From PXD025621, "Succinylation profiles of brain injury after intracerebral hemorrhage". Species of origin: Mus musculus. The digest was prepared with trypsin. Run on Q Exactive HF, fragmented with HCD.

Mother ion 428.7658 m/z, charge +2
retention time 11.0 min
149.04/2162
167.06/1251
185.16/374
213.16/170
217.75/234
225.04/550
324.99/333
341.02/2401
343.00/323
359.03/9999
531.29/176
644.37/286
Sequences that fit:
1. VIIAGK[Succinyl]R, about even
Measured neutral mass: 855.517 Da
Peak assignments:
149.04/2162 [unassigned]
167.06/1251 [unassigned]
185.16/374 [a2]
213.16/170 [b2]
217.75/234 [unassigned]
225.04/550 [unassigned]
324.99/333 [unassigned]
341.02/2401 [unassigned]
343.00/323 [unassigned]
359.03/9999 [unassigned]
531.29/176 [y4]
644.37/286 [y5]